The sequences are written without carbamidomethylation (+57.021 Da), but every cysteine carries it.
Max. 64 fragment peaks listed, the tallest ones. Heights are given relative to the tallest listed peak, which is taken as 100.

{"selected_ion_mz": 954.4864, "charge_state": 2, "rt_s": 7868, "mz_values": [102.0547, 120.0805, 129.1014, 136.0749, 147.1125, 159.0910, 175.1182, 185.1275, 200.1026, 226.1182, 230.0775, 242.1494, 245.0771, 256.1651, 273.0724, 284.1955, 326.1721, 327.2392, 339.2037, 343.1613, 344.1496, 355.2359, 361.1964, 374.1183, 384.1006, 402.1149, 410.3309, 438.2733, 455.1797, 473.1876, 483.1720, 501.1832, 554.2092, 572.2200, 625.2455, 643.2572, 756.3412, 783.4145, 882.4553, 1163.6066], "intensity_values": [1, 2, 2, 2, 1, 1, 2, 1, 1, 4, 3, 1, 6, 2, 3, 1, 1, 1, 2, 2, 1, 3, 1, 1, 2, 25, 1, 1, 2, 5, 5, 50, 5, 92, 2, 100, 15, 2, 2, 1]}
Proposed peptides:
- NDIPQIVM(ox)VSFEGTITK, 0.55
- something else, 0.45
Observed mass: 1906.958 Da
Marked peaks: Imm-E (102.0547); Imm-F (120.0805); y1-H2O (129.1014); y1 (147.1125); b2 (230.0775); b3 (343.1613); y14^2+ (783.4145); y8 (882.4553)

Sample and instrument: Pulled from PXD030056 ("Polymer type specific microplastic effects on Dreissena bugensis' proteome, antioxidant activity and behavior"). The sample was sourced from Dreissena rostriformis bugensis. Sample details: material: digestive gland. For digestion, trypsin was used. The instrument was Q Exactive HF-X.